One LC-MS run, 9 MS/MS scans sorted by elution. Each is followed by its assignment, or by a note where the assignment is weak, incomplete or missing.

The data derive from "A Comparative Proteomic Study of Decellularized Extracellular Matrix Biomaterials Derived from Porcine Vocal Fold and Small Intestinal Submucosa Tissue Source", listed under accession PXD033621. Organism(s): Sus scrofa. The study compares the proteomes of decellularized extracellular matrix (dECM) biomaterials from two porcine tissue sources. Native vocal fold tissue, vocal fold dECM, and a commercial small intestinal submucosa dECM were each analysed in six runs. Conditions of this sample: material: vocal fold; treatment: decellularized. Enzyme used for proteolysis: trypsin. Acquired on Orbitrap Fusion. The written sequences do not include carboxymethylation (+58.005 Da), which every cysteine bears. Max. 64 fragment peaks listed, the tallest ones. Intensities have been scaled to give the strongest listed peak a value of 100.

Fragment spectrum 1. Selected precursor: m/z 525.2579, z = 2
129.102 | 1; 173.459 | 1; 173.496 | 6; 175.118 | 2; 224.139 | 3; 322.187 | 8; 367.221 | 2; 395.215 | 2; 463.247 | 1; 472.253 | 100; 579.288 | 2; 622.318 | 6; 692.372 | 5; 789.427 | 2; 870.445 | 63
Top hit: (+42.01)-M(+15.99)APLGAEFR
Confidence in the match: fairly confident, 90%
Annotated peaks: 175.118 is y1, 322.187 is y2, 395.215 is y7^2+, 579.288 is y5, 692.372 is y6, 789.427 is y7

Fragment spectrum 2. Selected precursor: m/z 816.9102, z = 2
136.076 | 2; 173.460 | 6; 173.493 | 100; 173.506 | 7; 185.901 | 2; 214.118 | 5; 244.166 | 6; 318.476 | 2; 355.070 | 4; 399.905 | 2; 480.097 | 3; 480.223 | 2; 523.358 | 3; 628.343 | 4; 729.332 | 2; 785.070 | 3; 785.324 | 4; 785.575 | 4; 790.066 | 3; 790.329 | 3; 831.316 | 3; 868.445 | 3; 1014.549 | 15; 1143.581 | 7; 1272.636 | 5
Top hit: AAAFEEPENETVVVK
Confidence in the match: fairly confident, 90%
Annotated peaks: 214.118 is b3, 1014.549 is y9, 1143.581 is y10, 1272.636 is y11

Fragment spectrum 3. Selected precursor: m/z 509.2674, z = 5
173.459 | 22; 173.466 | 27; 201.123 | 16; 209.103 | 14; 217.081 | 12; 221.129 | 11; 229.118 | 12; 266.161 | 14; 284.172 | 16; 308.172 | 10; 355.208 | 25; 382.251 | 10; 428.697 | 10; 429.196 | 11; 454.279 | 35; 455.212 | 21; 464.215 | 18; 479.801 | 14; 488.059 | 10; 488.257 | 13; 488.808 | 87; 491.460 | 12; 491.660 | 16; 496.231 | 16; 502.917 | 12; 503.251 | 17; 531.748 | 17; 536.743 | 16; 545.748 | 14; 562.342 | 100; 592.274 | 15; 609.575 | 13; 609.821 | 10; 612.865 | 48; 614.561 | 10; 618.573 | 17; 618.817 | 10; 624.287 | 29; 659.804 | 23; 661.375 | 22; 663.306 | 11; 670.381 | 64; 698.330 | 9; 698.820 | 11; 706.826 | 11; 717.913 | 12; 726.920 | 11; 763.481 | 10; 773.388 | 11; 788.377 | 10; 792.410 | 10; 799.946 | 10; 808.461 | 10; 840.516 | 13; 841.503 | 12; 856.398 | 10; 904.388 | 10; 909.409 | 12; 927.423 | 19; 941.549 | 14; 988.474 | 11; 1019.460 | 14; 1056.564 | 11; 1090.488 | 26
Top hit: APDELHYTYLDTFGRPVIVAHK
Confidence in the match: confident, 99%
Annotated peaks: 201.123 is int LD-28, 209.103 is int AH, 217.081 is int DT, 229.118 is int LD, 266.161 is y2-18, 284.172 is y2, 308.172 is int VAH, 355.208 is y3, 382.251 is y7^2+, 454.279 is y4, 455.212 is b8-18^2+, 464.215 is b8^2+, 488.808 is y9^2+, 536.743 is b9-18^2+, 545.748 is b9^2+, 562.342 is y10^2+, 592.274 is int PDELH, 612.865 is y11^2+, 659.804 is b11^2+, 661.375 is y12-18^2+, 663.306 is b6, 670.381 is y12^2+, 717.913 is y13-18^2+, 726.920 is y13^2+, 763.481 is y7, 799.946 is y14-17^2+, 808.461 is y14^2+, 909.409 is b8-18, 927.423 is b8, 988.474 is b17^2+, 1056.564 is y18-18^2+, 1090.488 is b9

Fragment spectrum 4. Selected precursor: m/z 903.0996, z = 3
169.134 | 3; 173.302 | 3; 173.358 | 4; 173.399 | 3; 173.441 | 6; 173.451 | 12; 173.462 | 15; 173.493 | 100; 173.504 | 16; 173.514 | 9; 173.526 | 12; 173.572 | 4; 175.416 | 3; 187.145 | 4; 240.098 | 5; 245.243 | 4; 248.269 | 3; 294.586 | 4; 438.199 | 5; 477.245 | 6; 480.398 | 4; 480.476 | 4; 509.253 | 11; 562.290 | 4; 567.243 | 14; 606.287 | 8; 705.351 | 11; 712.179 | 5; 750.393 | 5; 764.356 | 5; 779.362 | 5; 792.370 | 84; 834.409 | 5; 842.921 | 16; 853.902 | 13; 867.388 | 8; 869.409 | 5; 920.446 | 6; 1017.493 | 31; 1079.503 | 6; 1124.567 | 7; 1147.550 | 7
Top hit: TLLGYGYNIEPPDQEPSQVESQSR
Confidence in the match: fairly confident, 90%
Annotated peaks: 187.145 is a2, 438.199 is int PPDQ, 477.245 is y4, 509.253 is y9^2+, 567.243 is int PPDQE, 606.287 is y5, 705.351 is y6, 792.370 is y14^2+, 920.446 is y8, 1017.493 is y9, 1124.567 is b10

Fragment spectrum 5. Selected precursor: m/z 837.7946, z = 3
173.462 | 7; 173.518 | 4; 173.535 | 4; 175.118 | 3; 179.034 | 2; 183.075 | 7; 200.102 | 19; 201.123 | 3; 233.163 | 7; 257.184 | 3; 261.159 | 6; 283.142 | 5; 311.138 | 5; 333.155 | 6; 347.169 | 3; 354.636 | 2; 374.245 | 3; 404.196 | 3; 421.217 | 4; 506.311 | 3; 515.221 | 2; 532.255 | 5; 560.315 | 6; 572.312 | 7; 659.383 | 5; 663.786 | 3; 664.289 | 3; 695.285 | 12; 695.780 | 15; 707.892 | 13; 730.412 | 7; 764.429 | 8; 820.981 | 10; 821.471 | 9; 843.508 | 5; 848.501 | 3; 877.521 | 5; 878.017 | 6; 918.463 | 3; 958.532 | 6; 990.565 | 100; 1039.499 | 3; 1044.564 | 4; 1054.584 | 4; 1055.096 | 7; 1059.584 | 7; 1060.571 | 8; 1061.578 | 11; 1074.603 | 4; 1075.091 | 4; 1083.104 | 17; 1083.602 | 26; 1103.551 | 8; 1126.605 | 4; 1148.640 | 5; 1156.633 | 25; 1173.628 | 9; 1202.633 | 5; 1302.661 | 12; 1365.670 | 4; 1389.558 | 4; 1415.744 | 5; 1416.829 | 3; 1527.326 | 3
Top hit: AQFGQPEILLGTIPGTGGTQRLTR
Confidence in the match: fairly confident, 90%
Annotated peaks: 175.118 is y1, 183.075 is b2-17, 200.102 is b2, 333.155 is int QFG, 347.169 is b3, 404.196 is b4, 515.221 is b5-17, 532.255 is b5, 572.312 is y11^2+, 707.892 is y14^2+, 764.429 is y15^2+, 820.981 is y16^2+, 877.521 is y17^2+, 878.017 is y17^2+ M+1, 990.565 is y19^2+, 1054.584 is y20^2+, 1074.603 is y21-17^2+, 1083.104 is y21^2+, 1083.602 is y21^2+ M+1, 1126.605 is y11-17, 1156.633 is y22^2+

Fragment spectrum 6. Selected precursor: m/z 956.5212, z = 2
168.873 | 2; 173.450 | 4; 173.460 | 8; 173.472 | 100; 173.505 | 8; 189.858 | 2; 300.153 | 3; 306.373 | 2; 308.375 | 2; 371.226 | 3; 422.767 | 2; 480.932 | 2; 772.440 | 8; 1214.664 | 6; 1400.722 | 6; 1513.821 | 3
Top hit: LADVLWNSQIPLLICR
Confidence in the match: fairly confident, 90%
Annotated peaks: 300.153 is b3, 772.440 is y6, 1214.664 is y10, 1400.722 is y11, 1513.821 is y12

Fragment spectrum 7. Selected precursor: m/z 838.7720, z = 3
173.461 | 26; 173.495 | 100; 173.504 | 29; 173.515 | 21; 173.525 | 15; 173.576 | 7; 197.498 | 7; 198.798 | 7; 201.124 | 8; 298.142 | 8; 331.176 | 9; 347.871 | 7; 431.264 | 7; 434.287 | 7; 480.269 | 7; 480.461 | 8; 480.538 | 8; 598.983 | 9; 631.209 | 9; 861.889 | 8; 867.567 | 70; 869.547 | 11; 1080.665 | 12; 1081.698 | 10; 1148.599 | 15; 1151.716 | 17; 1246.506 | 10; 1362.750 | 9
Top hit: EELDSLMTDETVANVPILILGNK
Confidence in the match: tentative, 60%
Also possible: anything else (tentative, 40%)
Annotated peaks: 431.264 is y4, 434.287 is y8^2+, 867.567 is y8, 1151.716 is y11, 1246.506 is b11-18

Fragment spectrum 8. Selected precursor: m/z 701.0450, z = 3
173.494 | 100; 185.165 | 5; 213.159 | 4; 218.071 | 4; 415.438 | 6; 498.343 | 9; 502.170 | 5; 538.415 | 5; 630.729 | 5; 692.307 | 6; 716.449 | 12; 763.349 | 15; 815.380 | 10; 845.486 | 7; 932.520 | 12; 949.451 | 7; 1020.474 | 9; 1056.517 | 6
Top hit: DKVEDDILQLSEFAPLLR
Confidence in the match: fairly confident, 90%
Annotated peaks: 498.343 is y4, 716.449 is y6, 815.380 is b7, 845.486 is y7, 932.520 is y8, 1056.517 is b9

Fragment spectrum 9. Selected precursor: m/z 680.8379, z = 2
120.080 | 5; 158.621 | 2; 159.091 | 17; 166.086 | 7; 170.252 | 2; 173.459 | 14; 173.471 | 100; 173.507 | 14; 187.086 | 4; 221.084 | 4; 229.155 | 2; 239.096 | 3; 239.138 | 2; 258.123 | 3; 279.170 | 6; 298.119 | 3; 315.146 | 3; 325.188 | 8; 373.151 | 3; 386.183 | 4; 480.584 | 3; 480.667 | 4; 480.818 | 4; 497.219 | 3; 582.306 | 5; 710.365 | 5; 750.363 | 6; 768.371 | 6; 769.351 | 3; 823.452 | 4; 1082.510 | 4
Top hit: WNGKGSFGTFLF
Confidence in the match: tentative, 60%
Also possible: anything else (tentative, 40%)
Annotated peaks: 120.080 is imm(F), 159.091 is imm(W), 166.086 is y1, 279.170 is y2, 1082.510 is b10